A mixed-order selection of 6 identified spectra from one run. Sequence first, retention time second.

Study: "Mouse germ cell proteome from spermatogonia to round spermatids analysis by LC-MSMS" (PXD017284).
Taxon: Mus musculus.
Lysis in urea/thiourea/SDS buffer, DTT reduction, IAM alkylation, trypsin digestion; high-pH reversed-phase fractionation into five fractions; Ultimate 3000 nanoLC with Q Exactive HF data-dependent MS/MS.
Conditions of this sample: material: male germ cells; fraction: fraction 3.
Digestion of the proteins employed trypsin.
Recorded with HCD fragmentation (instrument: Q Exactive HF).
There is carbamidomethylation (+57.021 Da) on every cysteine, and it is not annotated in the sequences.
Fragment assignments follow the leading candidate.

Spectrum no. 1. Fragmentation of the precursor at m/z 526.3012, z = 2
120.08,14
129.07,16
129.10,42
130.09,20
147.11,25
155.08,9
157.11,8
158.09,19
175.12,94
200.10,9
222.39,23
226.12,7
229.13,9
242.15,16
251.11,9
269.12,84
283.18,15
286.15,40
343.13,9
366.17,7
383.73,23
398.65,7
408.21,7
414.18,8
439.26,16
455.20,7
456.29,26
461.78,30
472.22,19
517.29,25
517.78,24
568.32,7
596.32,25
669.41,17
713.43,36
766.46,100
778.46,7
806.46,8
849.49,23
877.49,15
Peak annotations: int. PG (155.08), y1-H2O (157.11), y1-NH3 (158.09), y1 (175.12), y2-NH3 (229.13), b2-NH3 (269.12), b2 (286.15), b3-NH3 (366.17), y8²⁺ (383.73), y4-NH3 (439.26), y4 (456.29), y9²⁺ (461.78), p-H2O²⁺ (517.29), p-NH3²⁺ (517.78), b6 (596.32), y7 (669.41), y8 (766.46), a8 (778.46), b8 (806.46), a9 (849.49), b9 (877.49)
Potential peptides:
#1 ERPGGVPLAR [almost certain, 99%]
RT: 22.6 min

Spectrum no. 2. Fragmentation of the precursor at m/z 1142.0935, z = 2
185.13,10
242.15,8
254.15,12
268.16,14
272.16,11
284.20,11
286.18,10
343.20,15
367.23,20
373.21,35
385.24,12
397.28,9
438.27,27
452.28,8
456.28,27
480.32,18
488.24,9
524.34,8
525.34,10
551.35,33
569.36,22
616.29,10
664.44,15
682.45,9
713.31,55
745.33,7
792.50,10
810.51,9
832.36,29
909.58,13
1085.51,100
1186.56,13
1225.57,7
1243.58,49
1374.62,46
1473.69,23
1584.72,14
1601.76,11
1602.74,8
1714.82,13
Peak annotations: b2 (185.13), int. LQ (242.15), int. PGV (254.15), b3-H2O (268.16), int. ATV (272.16), int. VAL (284.20), b3 (286.18), int. ATVA (343.20), b4-H2O (367.23), y3 (373.21), b4 (385.24), int. VALL (397.28), b5-H2O (438.27), b5 (456.28), y4 (488.24), b6-H2O (551.35), b6 (569.36), y5 (616.29), b7-H2O (664.44), b7 (682.45), y6 (745.33), b8-H2O (792.50), b8 (810.51), y7 (832.36), b9 (909.58), y10 (1085.51), y11 (1186.56), y12-H2O (1225.57), y12 (1243.58), y13 (1374.62), y14 (1473.69), y15-NH3 (1584.72), y15 (1601.76), y16 (1714.82)
Potential peptides:
#1 LATVALLQVMGTPGVSEQDPEK [almost certain, 99%]
RT: 78.9 min

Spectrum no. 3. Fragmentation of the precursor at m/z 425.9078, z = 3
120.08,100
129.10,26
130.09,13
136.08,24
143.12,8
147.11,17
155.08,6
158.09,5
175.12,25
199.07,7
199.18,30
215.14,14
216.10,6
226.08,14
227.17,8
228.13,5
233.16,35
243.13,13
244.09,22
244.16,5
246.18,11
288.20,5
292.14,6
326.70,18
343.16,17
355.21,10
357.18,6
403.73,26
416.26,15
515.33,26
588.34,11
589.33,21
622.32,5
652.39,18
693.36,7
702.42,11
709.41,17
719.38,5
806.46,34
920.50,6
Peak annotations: y1-NH3 (158.09), y1 (175.12), a2 (199.18), b2 (227.17), y2 (288.20), int. PGH (292.14), y5²⁺ (326.70), y6²⁺ (355.21), int. LEN (357.18), y7²⁺ (403.73), y3 (416.26), y4 (515.33), y5 (652.39), y6 (709.41), y7 (806.46), y8 (920.50)
Potential peptides:
#1 ILENPGHVQLR [almost certain, 99%]
RT: 35.0 min

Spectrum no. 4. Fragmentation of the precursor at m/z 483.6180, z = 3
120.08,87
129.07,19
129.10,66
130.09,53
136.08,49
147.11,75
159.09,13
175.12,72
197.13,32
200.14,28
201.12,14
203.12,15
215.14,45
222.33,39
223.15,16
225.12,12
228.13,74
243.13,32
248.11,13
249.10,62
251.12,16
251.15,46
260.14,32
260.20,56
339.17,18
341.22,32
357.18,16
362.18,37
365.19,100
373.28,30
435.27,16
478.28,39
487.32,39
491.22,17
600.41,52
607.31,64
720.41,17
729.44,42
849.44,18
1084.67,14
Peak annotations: y1-H2O (129.10), y1-NH3 (130.09), y1 (147.11), a2 (200.14), int. LE-CO (215.14), int. HL-CO (223.15), int. LE-H2O (225.12), b2 (228.13), int. LE (243.13), int. HL (251.15), y2 (260.20), int. ELN-H2O (339.17), int. LNL (341.22), int. ELN (357.18), b3 (365.19), y3 (373.28), b4 (478.28), y4 (487.32), y5 (600.41), b5 (607.31), b6 (720.41), y6 (729.44), b7 (849.44), y9 (1084.67)
Potential peptides:
#1 VQHLELELNLLK [almost certain, 99%]
RT: 72.6 min

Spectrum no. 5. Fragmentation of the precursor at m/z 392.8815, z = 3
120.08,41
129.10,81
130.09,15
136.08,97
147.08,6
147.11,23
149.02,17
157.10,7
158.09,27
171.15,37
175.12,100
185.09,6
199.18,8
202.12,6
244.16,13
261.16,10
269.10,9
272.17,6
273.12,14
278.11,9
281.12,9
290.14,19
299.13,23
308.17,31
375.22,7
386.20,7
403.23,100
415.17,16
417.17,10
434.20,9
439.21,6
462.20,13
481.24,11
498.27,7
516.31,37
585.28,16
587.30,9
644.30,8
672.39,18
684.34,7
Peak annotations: imm(Y) (136.08), int. PS-CO (157.10), y1-NH3 (158.09), y1 (175.12), int. PS (185.09), y3²⁺ (202.12), y2-NH3 (273.12), int. NY (278.11), int. PSN-H2O (281.12), y2 (290.14), int. PSN (299.13), y3-NH3 (386.20), y3 (403.23), int. PSNY (462.20), b5-NH3 (481.24), b5 (498.27), y4 (516.31), b6-NH3 (644.30)
Potential peptides:
#1 AKPSNYLLDR [almost certain, 99%]
RT: 33.4 min

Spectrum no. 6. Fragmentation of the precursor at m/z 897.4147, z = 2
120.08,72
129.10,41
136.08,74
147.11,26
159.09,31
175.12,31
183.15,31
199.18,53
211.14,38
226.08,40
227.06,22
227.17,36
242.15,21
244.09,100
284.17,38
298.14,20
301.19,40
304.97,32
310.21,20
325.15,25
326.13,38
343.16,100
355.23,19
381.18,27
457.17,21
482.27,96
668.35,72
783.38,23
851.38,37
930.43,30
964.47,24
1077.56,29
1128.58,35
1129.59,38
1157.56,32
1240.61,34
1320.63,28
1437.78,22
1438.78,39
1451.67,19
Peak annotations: imm(F) (120.08), y1-H2O (129.10), imm(Y) (136.08), y1 (147.11), imm(W) (159.09), b2-H2O (226.08), b2-NH3 (227.06), b2 (244.09), y2 (284.17), b3-H2O (325.15), b3-NH3 (326.13), b3 (343.16), b4-NH3 (457.17), y4 (482.27), y5 (668.35), y6 (783.38), y7 (930.43), y9 (1157.56), y10 (1320.63), y11 (1451.67)
Potential peptides:
#1 QDVMYNLFDWPTHK [almost certain, 99%]
RT: 79.0 min